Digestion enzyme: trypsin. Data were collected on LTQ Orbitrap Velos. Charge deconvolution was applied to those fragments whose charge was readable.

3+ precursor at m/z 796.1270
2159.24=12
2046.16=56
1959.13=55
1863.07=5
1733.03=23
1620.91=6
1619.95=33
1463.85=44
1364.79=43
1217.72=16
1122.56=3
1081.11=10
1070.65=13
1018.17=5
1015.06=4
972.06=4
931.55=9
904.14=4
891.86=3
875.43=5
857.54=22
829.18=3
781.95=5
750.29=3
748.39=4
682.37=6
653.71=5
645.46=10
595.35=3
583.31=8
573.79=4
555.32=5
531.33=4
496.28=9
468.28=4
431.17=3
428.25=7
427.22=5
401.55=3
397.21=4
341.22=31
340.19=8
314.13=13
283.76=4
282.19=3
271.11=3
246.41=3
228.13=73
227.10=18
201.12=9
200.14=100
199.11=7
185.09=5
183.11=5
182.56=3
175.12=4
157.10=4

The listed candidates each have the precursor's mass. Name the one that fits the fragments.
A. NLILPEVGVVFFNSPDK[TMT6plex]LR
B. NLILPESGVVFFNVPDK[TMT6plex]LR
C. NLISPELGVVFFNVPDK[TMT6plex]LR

Best fit: C
b and y ions matched: 7 for A, 13 for B and 15 for C.

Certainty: confident, 99%
Peak identities:
200.14: a2
228.13: b2
2046.16: y16
1959.13: y15
1463.85: y10
1364.79: y9
1619.95: y12
341.22: b3
1733.03: y13
857.54: y5
227.10: internal PE
1217.72: y8
314.13: internal SPE
1070.65: y7
2159.24: y17
645.46: y3
496.28: internal PELGV
201.12: internal IS
340.19: internal PEL
199.11: internal PE-28
428.25: b4
427.22: internal ISPE
185.09: internal SP
397.21: internal PELG
157.10: internal GV
175.12: y1